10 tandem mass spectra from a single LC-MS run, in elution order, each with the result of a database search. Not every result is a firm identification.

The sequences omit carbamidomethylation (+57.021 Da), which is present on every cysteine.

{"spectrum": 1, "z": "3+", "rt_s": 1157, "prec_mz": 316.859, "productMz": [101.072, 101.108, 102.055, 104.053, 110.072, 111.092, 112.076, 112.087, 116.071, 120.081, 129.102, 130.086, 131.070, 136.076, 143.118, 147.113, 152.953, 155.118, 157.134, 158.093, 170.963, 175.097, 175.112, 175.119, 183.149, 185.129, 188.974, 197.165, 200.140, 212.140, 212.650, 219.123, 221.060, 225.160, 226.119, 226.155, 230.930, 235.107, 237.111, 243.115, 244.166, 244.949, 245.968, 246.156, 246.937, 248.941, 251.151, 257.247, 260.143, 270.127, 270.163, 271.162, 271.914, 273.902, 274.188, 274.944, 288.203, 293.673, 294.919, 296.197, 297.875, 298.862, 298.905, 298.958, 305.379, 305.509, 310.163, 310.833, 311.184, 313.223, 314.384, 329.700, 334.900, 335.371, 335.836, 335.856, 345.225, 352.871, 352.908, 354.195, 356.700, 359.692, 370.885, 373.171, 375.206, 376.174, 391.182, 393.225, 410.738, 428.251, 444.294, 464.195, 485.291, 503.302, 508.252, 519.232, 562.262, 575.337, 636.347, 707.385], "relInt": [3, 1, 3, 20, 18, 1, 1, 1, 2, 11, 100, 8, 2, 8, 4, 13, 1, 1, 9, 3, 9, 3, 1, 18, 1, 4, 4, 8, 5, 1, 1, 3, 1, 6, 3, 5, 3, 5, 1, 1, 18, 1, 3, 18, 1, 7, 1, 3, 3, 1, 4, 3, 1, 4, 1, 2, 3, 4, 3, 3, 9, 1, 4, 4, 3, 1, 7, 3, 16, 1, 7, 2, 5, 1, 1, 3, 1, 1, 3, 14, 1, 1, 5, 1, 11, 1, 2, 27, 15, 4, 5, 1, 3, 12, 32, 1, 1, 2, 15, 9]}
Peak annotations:
- a1+, 101.108
- imm R-NH3, 112.087
- imm F, 120.081
- y1-NH3+, 158.093
- y1+, 175.119
- b4-NH3++, 212.650
- b2-NH3+, 225.160
- y2+, 246.156
- b5-NH3++, 270.163
- b3-NH3+, 296.197
- y5-NH3++, 310.163
- prec-NH3+++, 311.184
- b3+, 313.223
- y6++, 354.195
- y3+, 393.225
- y7++, 410.738
- LAKD internal, 428.251
- y4+, 508.252
- y5+, 636.347
- y6+, 707.385
Interpretation: KLAKDFAR
Confidence: 0.99

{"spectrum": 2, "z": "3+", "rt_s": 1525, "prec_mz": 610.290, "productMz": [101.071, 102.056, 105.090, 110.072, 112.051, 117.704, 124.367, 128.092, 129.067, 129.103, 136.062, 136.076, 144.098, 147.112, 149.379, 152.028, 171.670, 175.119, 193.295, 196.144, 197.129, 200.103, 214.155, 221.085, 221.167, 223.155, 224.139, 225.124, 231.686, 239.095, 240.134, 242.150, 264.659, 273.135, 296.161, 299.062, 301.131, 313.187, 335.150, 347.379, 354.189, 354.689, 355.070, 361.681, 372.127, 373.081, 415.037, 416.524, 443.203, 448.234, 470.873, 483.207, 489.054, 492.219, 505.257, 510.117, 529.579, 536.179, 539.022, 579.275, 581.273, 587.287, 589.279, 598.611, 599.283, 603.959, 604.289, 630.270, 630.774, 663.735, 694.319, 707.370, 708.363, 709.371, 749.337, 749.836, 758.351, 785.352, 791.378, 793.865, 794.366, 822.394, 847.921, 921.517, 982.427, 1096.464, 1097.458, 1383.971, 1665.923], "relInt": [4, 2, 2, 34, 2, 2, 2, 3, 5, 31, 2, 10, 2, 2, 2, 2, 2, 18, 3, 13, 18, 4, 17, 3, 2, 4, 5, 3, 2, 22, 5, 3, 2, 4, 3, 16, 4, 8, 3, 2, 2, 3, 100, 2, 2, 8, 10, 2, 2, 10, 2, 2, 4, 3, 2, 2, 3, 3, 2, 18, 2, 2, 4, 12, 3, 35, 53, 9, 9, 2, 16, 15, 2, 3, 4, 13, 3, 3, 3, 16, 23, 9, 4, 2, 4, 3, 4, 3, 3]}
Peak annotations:
- a1+, 101.071
- imm Y, 136.076
- y1+, 175.119
- AQ internal, 200.103
- a2+, 214.155
- b2-H2O+, 224.139
- b2-NH3+, 225.124
- b2+, 242.150
- b3-NH3+, 296.161
- b3+, 313.187
- y2+, 335.150
- y5++, 354.189
- y5++ 13C, 354.689
- y3+, 448.234
- y7-NH3++, 483.207
- y12+++, 529.579
- y4+, 579.275
- prec-H2O+++, 603.959
- prec-NH3+++, 604.289
- y9++, 630.270
- y9++ 13C, 630.774
- y10++, 694.319
- y5+, 707.370
- y11-H2O++, 749.337
- y11-NH3++, 749.836
- y11++, 758.351
- y12-NH3++, 785.352
- y12++, 793.865
- y12++ 13C, 794.366
- y6+, 822.394
- y7+, 982.427
- y8+, 1096.464
- y8+ 13C, 1097.458
Interpretation: QLAQKYNCDKMICR picked at isotope +1
Confidence: 0.70
Next best: QLAQ[Deamidated]KYNCDKMICR 0.15

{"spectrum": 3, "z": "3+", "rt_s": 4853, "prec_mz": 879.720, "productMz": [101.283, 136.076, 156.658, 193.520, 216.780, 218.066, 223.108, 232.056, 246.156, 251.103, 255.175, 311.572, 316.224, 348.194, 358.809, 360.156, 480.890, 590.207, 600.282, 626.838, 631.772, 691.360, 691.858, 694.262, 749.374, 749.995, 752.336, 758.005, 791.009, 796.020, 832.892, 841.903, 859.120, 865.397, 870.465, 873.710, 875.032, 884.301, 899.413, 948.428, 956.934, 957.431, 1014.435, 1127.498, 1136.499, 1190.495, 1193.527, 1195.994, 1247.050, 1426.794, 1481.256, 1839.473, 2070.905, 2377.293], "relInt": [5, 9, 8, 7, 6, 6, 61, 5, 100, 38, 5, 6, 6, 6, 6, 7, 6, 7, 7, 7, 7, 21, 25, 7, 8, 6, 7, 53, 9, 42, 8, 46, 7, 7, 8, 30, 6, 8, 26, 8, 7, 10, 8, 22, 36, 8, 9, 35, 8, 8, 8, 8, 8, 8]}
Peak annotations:
- imm Y, 136.076
- a2+, 223.108
- y2+, 246.156
- b2+, 251.103
- PFD internal, 360.156
- PFDDD internal, 590.207
- y11++, 626.838
- y12++, 691.360
- y12++ 13C, 691.858
- y20+++, 758.005
- y21+++, 796.020
- y15-H2O++, 832.892
- y15++, 841.903
- prec-NH3+++, 873.710
- y16++, 899.413
- y17-NH3++, 948.428
- y17++, 956.934
- y17++ 13C, 957.431
- y18++, 1014.435
- y20-H2O++, 1127.498
- y20++, 1136.499
- y21++, 1193.527
- b21++, 1195.994
Interpretation: SYNPFDDDGEDEGARPAPWRDAR picked at isotope +1
Confidence: 0.90

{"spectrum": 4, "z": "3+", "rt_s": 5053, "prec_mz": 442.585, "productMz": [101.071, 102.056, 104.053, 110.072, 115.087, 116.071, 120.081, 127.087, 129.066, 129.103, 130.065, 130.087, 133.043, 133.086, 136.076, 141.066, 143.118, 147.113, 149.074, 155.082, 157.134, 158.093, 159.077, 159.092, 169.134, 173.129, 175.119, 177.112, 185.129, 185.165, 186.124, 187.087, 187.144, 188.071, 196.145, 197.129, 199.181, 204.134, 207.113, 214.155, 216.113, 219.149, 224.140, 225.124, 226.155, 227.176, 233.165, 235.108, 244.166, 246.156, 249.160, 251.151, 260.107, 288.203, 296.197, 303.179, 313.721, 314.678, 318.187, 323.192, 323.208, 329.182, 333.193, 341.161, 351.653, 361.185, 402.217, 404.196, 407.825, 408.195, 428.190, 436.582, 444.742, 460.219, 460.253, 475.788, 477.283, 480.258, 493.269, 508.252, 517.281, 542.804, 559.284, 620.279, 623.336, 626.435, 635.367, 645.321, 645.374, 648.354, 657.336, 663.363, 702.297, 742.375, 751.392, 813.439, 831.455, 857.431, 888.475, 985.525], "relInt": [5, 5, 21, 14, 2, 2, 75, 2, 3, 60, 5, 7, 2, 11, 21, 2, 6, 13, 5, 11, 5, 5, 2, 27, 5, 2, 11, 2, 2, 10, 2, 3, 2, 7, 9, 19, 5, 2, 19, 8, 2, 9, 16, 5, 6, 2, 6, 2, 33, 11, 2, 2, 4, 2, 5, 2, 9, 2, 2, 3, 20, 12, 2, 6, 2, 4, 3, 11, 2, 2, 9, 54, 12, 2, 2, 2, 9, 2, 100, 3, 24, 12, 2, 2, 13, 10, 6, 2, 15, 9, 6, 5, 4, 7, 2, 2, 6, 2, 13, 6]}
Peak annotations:
- a1+, 101.071
- PG-CO internal, 127.087
- y1-H2O+, 129.103
- y1-NH3+, 130.087
- imm C(cam), 133.043
- y1+, 147.113
- PG internal, 155.082
- imm W, 159.092
- VP-CO internal, 169.134
- VP internal, 197.129
- a2+, 214.155
- b2-H2O+, 224.140
- b2-NH3+, 225.124
- y2-H2O+, 226.155
- y2+, 244.166
- y5-NH3++, 314.678
- y5++, 323.192
- b3-H2O+, 323.208
- y8+++, 329.182
- PGW internal, 341.161
- KLC internal, 402.217
- y3+, 404.196
- prec-H2O+++, 436.582
- y7++, 444.742
- b5-H2O+, 477.283
- y8++, 493.269
- y4+, 517.281
- y9++, 542.804
- y5+, 645.374
- b6-H2O+, 663.363
- PGWKLC internal, 742.375
- y6+, 831.455
- y7+, 888.475
- y8+, 985.525
Interpretation: QLVPGWKLCPK
Confidence: 0.99

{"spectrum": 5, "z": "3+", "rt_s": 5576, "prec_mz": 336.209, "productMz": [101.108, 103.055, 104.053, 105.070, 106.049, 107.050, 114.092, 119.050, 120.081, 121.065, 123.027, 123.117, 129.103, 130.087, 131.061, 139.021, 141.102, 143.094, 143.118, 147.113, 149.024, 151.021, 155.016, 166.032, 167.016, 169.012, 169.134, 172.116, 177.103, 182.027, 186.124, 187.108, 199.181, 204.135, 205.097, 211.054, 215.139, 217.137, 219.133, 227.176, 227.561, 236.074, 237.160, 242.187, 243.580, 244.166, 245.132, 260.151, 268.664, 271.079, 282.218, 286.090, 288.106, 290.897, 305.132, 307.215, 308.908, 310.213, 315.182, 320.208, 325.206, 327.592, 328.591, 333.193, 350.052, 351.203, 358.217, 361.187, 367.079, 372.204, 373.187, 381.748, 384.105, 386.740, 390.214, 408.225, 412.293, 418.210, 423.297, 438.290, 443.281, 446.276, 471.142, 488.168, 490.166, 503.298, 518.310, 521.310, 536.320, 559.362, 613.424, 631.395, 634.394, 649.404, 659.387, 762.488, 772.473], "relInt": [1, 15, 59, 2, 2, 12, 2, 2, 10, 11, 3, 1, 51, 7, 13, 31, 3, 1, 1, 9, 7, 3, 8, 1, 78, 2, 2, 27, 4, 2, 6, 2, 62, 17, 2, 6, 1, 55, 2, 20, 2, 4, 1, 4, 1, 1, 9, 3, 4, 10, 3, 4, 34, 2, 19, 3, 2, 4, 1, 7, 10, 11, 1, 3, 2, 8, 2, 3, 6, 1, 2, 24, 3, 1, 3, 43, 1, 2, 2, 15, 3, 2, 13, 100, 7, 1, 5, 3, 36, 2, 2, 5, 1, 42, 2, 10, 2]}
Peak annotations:
- imm K, 101.108
- imm M, 104.053
- imm F, 120.081
- y1-H2O+, 129.103
- y1-NH3+, 130.087
- y1+, 147.113
- y2-H2O+, 186.124
- y2-NH3+, 187.108
- y2+, 204.135
- a2+, 217.137
- b2+, 245.132
- y5-NH3++, 260.151
- y5++, 268.664
- y6++, 325.206
- y3-H2O+, 333.193
- y3+, 351.203
- b3+, 358.217
- y7++, 381.748
- y4-H2O+, 390.214
- y4+, 408.225
- LLKG internal, 412.293
- y8++, 438.290
- LKGF internal, 446.276
- y5+, 536.320
- y6+, 649.404
- y7+, 762.488
Interpretation: MLLLKGFGK
Confidence: 0.99

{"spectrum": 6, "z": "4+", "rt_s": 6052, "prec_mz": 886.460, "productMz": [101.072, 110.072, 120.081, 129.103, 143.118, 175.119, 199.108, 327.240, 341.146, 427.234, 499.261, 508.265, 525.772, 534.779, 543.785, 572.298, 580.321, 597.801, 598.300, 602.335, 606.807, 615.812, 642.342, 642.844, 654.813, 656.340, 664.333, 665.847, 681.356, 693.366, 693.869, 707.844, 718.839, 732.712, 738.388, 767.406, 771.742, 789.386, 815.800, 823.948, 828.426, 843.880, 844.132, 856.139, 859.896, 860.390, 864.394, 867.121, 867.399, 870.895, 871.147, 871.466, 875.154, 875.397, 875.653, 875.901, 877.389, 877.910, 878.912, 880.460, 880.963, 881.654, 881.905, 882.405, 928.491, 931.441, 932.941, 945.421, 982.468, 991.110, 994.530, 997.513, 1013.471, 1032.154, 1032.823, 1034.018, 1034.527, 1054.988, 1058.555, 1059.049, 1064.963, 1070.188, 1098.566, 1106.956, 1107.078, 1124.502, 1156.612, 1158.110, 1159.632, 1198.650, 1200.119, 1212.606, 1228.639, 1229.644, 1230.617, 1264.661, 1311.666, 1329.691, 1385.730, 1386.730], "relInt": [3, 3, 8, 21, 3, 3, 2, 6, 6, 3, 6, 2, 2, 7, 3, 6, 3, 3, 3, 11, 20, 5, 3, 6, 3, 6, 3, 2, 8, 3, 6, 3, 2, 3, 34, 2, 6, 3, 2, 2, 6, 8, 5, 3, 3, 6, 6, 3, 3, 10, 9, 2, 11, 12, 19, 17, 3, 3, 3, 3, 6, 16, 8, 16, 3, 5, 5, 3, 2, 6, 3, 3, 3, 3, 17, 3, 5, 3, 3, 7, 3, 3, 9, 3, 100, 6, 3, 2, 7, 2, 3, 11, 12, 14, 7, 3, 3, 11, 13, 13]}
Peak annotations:
- imm F, 120.081
- y1-H2O+, 129.103
- PT internal, 199.108
- b3+, 327.240
- PEN internal, 341.146
- b9-H2O++, 427.234
- b11-H2O++, 499.261
- b11++, 508.265
- b12-H2O++, 534.779
- b12++, 543.785
- b13++, 572.298
- y11++, 580.321
- b6+, 602.335
- b14-H2O++, 606.807
- b14++, 615.812
- b15-H2O++, 656.340
- PENLNL internal, 681.356
- y13++, 693.366
- y13++ 13C, 693.869
- y20+++, 738.388
- b9+, 871.466
- y16++, 880.460
- y16++ 13C, 880.963
- b10+, 928.491
- b11-H2O+, 997.513
- y19++, 1058.555
- y19++ 13C, 1059.049
- y20-NH3++, 1098.566
- y20++, 1107.078
- y21++, 1156.612
- y11+, 1159.632
- y22++, 1200.119
- b14-H2O+, 1212.606
- y23++, 1228.639
- b14+, 1230.617
- b15-H2O+, 1311.666
- b15+, 1329.691
- y13+, 1385.730
- y13+ 13C, 1386.730
Interpretation: KVVGSMPTAGSAGSVPENLNLFPEPGSKSEEIGKK picked at isotope +1
Confidence: 0.90

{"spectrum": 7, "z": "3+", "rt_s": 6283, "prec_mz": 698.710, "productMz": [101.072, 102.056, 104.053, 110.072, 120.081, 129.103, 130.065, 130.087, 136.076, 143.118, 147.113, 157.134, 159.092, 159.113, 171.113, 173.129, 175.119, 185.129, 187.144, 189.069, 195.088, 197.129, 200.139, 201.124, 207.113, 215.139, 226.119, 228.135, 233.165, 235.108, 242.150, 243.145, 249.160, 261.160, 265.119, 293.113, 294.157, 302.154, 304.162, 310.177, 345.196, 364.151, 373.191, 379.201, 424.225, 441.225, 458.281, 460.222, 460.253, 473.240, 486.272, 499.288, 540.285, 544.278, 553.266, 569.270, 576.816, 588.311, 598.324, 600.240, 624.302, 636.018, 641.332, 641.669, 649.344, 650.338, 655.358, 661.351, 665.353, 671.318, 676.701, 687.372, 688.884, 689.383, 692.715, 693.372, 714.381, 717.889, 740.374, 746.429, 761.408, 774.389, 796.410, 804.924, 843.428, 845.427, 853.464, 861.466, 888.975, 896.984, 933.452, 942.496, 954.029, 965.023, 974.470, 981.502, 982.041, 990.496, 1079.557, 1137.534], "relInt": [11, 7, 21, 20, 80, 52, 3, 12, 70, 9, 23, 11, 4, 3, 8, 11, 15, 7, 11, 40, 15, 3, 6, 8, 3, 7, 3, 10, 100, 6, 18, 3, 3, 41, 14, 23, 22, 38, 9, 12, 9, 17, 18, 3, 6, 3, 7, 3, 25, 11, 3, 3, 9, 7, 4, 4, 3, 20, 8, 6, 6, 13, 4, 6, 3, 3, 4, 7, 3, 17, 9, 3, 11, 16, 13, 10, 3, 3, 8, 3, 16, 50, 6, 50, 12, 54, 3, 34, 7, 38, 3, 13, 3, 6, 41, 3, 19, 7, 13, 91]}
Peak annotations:
- imm E, 102.056
- imm M, 104.053
- imm H, 110.072
- y1-H2O+, 129.103
- y1-NH3+, 130.087
- imm Y, 136.076
- y1+, 147.113
- b2+, 189.069
- GLA internal, 242.150
- b3+, 302.154
- y2+, 310.177
- a4+, 345.196
- b4+, 373.191
- a5+, 458.281
- y3+, 473.240
- b5+, 486.272
- y9++, 540.285
- y4+, 544.278
- b11++, 576.816
- y16+++, 598.324
- y17+++, 636.018
- y11++, 661.351
- y6+, 714.381
- y12++, 717.889
- y13++, 761.408
- y14-NH3++, 796.410
- y14++, 804.924
- y7+, 843.428
- y15++, 861.466
- y16++, 896.984
- y8+, 942.496
- y18++, 982.041
- y9+, 1079.557
Interpretation: MGLALSSLNKHVEAVAYYK
Confidence: 0.99

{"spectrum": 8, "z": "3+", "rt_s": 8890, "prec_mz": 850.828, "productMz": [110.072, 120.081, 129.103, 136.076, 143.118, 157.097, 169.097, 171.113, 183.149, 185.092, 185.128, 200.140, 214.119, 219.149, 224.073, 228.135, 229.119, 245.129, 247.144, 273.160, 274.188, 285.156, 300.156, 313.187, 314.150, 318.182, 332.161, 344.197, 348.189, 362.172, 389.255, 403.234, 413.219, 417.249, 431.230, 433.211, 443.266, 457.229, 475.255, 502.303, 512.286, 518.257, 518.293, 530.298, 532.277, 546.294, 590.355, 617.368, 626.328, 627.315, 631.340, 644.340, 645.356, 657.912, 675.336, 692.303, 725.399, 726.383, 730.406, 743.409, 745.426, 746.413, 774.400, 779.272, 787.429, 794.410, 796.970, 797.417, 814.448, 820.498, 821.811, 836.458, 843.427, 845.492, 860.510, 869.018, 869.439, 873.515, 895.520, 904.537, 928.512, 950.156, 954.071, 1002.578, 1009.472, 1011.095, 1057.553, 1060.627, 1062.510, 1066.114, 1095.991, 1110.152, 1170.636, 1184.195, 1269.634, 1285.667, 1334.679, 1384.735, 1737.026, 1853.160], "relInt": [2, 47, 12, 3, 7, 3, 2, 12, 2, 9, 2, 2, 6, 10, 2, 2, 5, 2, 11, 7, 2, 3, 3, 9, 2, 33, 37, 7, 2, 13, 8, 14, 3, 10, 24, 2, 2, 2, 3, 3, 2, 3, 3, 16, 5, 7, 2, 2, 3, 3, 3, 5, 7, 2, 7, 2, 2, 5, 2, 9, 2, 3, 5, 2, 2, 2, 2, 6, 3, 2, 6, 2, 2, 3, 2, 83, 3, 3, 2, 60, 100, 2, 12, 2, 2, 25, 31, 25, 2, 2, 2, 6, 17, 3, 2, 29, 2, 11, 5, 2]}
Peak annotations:
- imm F, 120.081
- y1-H2O+, 129.103
- VA-CO internal, 143.118
- a2+, 157.097
- AP internal, 169.097
- VA internal, 171.113
- b2+, 185.092
- VQ-CO internal, 200.140
- VN internal, 214.119
- FV-CO internal, 219.149
- VQ internal, 228.135
- LD internal, 229.119
- PF internal, 245.129
- FV internal, 247.144
- NVA internal, 285.156
- VVN internal, 313.187
- b3-H2O+, 314.150
- b3+, 332.161
- PFV internal, 344.197
- y3+, 348.189
- a4+, 403.234
- b4-H2O+, 413.219
- b4+, 431.230
- y4-H2O+, 443.266
- a5+, 502.303
- b5-H2O+, 512.286
- y5+, 518.293
- b5+, 530.298
- b6-H2O+, 626.328
- b6-NH3+, 627.315
- b6+, 644.340
- y12++, 657.912
- b7-H2O+, 725.399
- b7-NH3+, 726.383
- b7+, 743.409
- y7+, 745.426
- b8-NH3+, 797.417
- b8+, 814.448
- y15++, 820.498
- y16-NH3++, 860.510
- y16++, 869.018
- y8+, 873.515
- y17++, 904.537
- y18++, 954.071
- y19-NH3++, 1002.578
- y19++, 1011.095
- y20++, 1060.627
- y21++, 1110.152
- y16+, 1737.026
Interpretation: SPFVVNVAPPLDLSKIKVQGLNSK
Confidence: 0.99

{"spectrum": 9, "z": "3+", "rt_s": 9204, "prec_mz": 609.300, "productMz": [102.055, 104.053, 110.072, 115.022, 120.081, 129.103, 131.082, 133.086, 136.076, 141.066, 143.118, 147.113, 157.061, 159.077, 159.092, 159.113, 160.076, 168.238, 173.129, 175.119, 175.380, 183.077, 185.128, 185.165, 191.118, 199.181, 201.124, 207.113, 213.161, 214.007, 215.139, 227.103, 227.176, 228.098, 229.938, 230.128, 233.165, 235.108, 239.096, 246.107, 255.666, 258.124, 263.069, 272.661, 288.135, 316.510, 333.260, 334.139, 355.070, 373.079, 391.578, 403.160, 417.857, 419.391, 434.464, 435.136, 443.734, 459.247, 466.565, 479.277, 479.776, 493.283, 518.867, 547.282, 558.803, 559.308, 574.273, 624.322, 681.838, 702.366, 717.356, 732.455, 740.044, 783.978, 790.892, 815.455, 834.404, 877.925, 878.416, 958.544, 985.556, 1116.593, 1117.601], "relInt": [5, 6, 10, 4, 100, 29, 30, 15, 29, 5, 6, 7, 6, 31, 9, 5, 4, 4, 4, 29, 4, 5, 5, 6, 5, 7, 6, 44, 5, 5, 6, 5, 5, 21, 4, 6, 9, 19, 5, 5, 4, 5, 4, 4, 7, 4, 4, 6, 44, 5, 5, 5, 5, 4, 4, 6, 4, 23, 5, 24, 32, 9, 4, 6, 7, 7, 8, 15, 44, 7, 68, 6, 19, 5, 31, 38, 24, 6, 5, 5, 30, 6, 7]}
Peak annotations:
- imm M, 104.053
- imm H, 110.072
- imm F, 120.081
- a2+, 131.082
- b2-H2O+, 141.066
- b2+, 159.077
- y1+, 175.119
- IL-CO internal, 199.181
- SF-CO internal, 207.113
- IL internal, 227.176
- b3-H2O+, 228.098
- y3++, 230.128
- SF internal, 235.108
- b3+, 246.107
- FAD internal, 334.139
- DMMG internal, 435.136
- y3+, 459.247
- y8++, 493.283
- y9++, 558.803
- y9++ 13C, 559.308
- y4+, 574.273
- y10++, 624.322
- y11++, 681.838
- y5+, 702.366
- y12++, 717.356
- y13++, 790.892
- y6+, 815.455
- y14++, 834.404
- y15++, 877.925
- y8+, 985.556
- y9+, 1116.593
- y9+ 13C, 1117.601
Interpretation: ASSFADMMGILKDFHR
Confidence: 0.90

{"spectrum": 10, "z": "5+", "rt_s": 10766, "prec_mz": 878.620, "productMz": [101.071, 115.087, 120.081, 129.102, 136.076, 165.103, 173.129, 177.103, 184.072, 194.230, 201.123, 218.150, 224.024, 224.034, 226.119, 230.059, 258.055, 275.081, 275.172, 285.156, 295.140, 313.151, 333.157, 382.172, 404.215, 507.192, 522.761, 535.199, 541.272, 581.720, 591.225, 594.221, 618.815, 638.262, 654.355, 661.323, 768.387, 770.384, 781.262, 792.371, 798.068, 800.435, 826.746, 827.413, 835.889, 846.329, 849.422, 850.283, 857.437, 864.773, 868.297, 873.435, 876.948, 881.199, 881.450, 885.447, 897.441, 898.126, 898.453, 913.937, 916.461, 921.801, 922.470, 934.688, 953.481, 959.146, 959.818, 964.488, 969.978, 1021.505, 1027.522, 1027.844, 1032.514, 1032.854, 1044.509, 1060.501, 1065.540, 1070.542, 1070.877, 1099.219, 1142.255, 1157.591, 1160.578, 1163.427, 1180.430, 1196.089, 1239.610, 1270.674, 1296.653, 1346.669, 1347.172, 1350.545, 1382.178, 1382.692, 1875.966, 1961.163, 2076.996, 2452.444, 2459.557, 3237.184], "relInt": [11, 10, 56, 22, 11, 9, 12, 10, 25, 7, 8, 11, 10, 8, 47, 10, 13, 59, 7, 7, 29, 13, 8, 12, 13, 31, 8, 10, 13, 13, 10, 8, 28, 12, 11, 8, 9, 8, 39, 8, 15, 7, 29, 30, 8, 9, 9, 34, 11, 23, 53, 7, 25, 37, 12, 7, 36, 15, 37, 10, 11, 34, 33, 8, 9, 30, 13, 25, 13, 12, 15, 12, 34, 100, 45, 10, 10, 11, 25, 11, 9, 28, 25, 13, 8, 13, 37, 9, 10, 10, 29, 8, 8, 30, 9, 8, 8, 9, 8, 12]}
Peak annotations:
- imm Q, 101.071
- imm F, 120.081
- y1-H2O+, 129.102
- imm Y, 136.076
- y2-NH3+, 201.123
- y2+, 218.150
- PQ internal, 226.119
- b2-NH3+, 258.055
- b2+, 275.081
- y3+, 275.172
- SPQ-H2O internal, 295.140
- SPQ internal, 313.151
- GFQ internal, 333.157
- y4+, 404.215
- PYMD internal, 507.192
- y9++, 522.761
- b4+, 535.199
- y5+, 541.272
- PYMDS internal, 594.221
- y6+, 654.355
- b6+, 781.262
- y22+++, 826.746
- b7-H2O+, 850.283
- b7+, 868.297
- y8+, 897.441
- y24+++, 898.126
- y24+++ 13C, 898.453
- y25+++, 921.801
- y26+++, 964.488
- y28+++, 1032.514
- y28+++ 13C, 1032.854
- y9+, 1044.509
- y30+++, 1099.219
- y10+, 1157.591
- y20++, 1160.578
- b10+, 1180.430
- y21++, 1196.089
- y22++, 1239.610
- y11+, 1270.674
- y24++, 1346.669
- y24++ 13C, 1347.172
- b12+, 1350.545
- y12-NH3+, 1382.692
Interpretation: CNPYMDSPQSIGFQATISAPHMHAYALELLFDQLHEGAK picked at isotope +1
Confidence: 0.90

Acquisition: Species of origin: Homo sapiens. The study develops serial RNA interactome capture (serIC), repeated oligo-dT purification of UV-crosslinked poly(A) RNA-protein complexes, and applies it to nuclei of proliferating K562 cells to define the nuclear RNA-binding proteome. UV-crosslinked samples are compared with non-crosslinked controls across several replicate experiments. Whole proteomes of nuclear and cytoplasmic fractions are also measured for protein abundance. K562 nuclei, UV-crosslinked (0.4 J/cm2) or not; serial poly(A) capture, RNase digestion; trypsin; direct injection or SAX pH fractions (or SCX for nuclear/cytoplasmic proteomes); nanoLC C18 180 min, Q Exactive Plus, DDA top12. The sample: strain: K562; material: cytoplasmic fraction; extract: total protein; method: nanoLC-MS/MS Q Exactive Plus, data-dependent. Digestion protease: trypsin. Fragmentation mode: HCD.